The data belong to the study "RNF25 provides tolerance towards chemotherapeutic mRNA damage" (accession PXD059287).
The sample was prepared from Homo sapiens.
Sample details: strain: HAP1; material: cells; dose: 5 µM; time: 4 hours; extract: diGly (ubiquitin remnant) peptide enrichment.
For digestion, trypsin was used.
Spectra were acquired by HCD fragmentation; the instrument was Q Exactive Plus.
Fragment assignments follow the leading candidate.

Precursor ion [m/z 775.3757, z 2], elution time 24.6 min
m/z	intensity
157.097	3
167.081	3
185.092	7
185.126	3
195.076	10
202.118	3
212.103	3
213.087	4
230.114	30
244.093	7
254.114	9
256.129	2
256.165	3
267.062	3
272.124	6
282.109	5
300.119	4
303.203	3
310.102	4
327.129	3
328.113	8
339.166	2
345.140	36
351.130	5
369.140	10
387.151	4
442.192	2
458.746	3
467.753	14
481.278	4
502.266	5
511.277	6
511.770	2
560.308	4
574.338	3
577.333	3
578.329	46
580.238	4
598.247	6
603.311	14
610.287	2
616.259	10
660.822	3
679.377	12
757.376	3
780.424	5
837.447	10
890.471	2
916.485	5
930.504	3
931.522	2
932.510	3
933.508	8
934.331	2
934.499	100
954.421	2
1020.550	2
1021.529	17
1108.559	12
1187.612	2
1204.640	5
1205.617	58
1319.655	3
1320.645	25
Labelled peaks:
- 934.499: y9
- 1205.617: y12
- 578.329: y5
- 345.140: b3
- 230.114: b2
- 1320.645: y13
- 1021.529: y10
- 603.311: y12^2
- 467.753: y9^2
- 1108.559: y11
- 679.377: y6
- 616.259: b6
- 837.447: y8
- 254.114: internal-PSS-H2O
- 328.113: b3-NH3
- 185.092: internal-PS
- 244.093: internal-QD
- 598.247: b6-H2O
- 272.124: internal-PSS
- 502.266: y10-H2O^2
- 780.424: y7
- 916.485: y9-H2O
- 282.109: internal-DPS-H2O
- 213.087: b2-NH3
- 300.119: internal-DPS
- 387.151: internal-DPSS
- 481.278: y4
- 202.118: a2
- 327.129: b3-H2O
- 185.126: y1
- 212.103: b2-H2O
- 167.081: internal-PS-H2O
- 458.746: y9-H2O^2
- 256.165: y2
- 660.822: y13^2
- 157.097: internal-PS-CO
- 1187.612: y12-H2O
- 256.129: internal-PGT
- 954.421: b10-H2O
- 442.192: b4
Best match: TQDPSSPGTTPPQAR(+10)
Confidence: near certain
Runners-up: none
Chemical formula: C57[13C]6H102N16[15N]4O25 | Theoretical neutral mass: 1548.7408 Da | Intensity explained: 84% | Cleavages seen: 12 of 14 | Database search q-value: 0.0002 | From protein: Chromatin assembly factor 1 subunit B (CHAF1B, Q13112) | Protein positions: 424-438 | Neutral mass: 1548.737 Da